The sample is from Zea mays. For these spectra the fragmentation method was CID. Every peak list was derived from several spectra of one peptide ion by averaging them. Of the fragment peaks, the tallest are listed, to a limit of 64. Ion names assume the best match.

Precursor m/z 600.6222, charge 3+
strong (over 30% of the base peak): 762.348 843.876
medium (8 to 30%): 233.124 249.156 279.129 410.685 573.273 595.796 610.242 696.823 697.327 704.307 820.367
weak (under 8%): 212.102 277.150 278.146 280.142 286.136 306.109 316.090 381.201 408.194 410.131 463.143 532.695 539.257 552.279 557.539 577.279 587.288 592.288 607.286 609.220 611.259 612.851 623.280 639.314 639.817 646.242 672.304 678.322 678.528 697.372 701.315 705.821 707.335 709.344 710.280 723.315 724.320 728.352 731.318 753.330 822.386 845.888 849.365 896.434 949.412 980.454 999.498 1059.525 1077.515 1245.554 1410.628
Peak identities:
ion	m/z
a2	249.16
b2	277.15
y2	279.13
b3	408.19
int. YMD	410.13
y8 2+	410.69
b9 2+	539.26
y11-NH3 2+	587.29
y11 2+	595.80
b5	610.24
y12 2+	639.31
y12 2+ 13C	639.82
y13 2+	696.82
y13 2+ 13C	697.33
b6	723.32
y14-H2O 2+	753.33
y14 2+	762.35
y8	820.37
y15 2+	843.88
y9	949.41
b8	980.45
b9	1077.52
Assignment: LYMDSLKEPGDSGKPY, firm
Modified residues: none; Explained intensity: 62%; Bond coverage: 10 of 15